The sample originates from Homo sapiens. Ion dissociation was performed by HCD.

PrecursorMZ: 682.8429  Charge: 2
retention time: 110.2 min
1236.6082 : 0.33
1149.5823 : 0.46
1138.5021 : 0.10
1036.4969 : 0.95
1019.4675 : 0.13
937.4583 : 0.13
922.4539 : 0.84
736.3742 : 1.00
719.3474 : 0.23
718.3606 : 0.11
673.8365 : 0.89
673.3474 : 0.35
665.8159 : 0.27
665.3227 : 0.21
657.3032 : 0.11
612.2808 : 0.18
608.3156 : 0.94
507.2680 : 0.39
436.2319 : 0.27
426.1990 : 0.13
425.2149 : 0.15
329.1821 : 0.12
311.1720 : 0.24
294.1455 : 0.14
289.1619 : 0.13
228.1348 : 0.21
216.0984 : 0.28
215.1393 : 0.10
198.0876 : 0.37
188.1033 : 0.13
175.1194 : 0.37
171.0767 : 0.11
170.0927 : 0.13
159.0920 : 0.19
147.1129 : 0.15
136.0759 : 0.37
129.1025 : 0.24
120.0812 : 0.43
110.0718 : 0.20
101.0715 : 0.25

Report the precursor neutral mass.
The calculation (m/z − 1.00728) × 2 returns 1363.671 Da.

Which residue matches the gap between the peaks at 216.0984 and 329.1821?
Here the gap is 113.0837, a match for leucine or isoleucine (L/I) with its residue mass of 113.0841.

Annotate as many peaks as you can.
[(101.0715, "a1"), (120.0812, "Imm-F"), (159.0920, "Imm-W"), (175.1194, "y1"), (188.1033, "a2"), (198.0876, "b2-H2O"), (216.0984, "b2"), (228.1348, "IN internal"), (289.1619, "y2"), (311.1720, "b3-H2O"), (329.1821, "b3"), (425.2149, "b4-H2O"), (426.1990, "b4-NH3"), (436.2319, "y3"), (507.2680, "y4"), (608.3156, "y5"), (612.2808, "b5-NH3"), (673.8365, "prec-H2O²⁺"), (718.3606, "y6-H2O"), (719.3474, "y6-NH3"), (736.3742, "y6"), (922.4539, "y7"), (1019.4675, "y8-NH3"), (1036.4969, "y8"), (1149.5823, "y9"), (1236.6082, "y10")]

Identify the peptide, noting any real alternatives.
QSINWQTAFNR [near certain]